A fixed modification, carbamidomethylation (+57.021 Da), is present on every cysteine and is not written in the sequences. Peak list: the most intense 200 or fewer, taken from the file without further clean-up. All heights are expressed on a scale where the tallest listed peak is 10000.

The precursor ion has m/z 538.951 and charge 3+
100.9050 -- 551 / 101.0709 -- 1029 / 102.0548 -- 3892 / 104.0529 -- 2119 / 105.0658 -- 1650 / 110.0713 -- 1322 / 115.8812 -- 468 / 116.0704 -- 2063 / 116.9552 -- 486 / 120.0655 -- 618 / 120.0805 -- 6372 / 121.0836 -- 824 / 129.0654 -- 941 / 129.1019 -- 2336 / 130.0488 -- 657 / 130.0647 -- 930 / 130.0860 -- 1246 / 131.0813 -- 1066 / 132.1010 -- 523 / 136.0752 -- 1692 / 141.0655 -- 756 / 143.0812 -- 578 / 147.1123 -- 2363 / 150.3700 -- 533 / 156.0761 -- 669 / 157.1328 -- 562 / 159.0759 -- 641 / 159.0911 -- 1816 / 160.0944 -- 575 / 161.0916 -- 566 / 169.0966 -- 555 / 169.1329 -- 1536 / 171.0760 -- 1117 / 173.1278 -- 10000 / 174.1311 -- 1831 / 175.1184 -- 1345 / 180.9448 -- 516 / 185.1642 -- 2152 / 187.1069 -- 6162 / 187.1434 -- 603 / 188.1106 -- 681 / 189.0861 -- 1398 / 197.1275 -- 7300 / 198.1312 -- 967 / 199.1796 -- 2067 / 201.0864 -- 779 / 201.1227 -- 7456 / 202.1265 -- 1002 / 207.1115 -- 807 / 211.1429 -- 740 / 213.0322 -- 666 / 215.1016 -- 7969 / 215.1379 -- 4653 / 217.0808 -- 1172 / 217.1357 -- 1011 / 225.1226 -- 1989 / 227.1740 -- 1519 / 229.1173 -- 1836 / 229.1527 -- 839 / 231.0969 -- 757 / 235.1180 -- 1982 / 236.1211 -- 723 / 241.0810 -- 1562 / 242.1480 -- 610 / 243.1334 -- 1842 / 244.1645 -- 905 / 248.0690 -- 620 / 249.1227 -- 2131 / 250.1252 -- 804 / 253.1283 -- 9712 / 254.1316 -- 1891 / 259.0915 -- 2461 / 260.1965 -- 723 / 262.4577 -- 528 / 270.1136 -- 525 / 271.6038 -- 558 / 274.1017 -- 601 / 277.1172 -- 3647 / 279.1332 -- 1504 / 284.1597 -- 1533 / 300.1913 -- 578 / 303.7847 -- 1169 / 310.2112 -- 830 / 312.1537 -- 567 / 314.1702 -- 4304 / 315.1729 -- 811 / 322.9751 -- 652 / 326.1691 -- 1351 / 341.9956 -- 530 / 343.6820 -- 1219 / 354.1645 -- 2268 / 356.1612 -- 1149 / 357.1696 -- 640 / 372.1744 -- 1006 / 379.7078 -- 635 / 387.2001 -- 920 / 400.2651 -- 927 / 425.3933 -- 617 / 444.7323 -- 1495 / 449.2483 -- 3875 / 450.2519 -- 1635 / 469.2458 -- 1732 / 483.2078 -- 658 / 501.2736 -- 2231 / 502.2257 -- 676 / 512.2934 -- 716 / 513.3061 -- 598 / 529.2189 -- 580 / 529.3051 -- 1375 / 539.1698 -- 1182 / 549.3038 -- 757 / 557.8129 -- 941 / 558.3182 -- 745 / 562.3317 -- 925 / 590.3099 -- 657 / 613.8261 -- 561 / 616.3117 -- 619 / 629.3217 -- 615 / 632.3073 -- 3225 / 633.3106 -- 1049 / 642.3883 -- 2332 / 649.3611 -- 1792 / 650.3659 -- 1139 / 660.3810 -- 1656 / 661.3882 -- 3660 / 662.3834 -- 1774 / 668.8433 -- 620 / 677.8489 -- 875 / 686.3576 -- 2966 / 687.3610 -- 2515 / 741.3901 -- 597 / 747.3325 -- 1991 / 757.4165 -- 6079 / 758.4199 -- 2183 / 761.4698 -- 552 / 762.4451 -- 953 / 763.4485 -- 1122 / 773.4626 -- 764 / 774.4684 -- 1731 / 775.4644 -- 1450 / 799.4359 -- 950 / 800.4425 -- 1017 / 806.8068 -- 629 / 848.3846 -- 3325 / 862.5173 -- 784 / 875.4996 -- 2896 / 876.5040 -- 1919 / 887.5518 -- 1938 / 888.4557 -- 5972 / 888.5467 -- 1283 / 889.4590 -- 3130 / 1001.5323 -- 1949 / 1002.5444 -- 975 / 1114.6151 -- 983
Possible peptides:
1. ELEELLMDIERPK [confident]
PTMs: none | Molecular formula: C70H119N17O24S | Theoretical neutral mass: 1613.8335 Da | Backbone bonds with an ion: 11 of 12 | Precursor neutral mass: 1613.831 Da | Residues the ladder does not order: E1-L2
Ions assigned: y1 147.1123, y2 244.1645, y3 400.2651, y4 529.3051, y5 642.3883, y6 757.4165, y7 888.4557, y7^2 444.7323, y8 1001.5323, y8^2 501.2736, y9 1114.6151, y9^2 557.8129, b2 243.1334, b3 372.1744, y1-18 129.1019, y1-17 130.0860, y9-17^2 549.3038, y10-17^2 613.8261, y11-18^2 677.8489, b2-18 225.1226, b3-18 354.1645, b4-18 483.2078, a1 102.0548, a2 215.1379, M immonium 104.0529, y9^2 isotope 558.3182, y6 isotope 758.4199, y7 isotope 889.4590, y8 isotope 1002.5444

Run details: Source species: Actinia fragacea. Protein cleavage by trypsin. MS2 spectra: HCD, acquired on Q Exactive HF.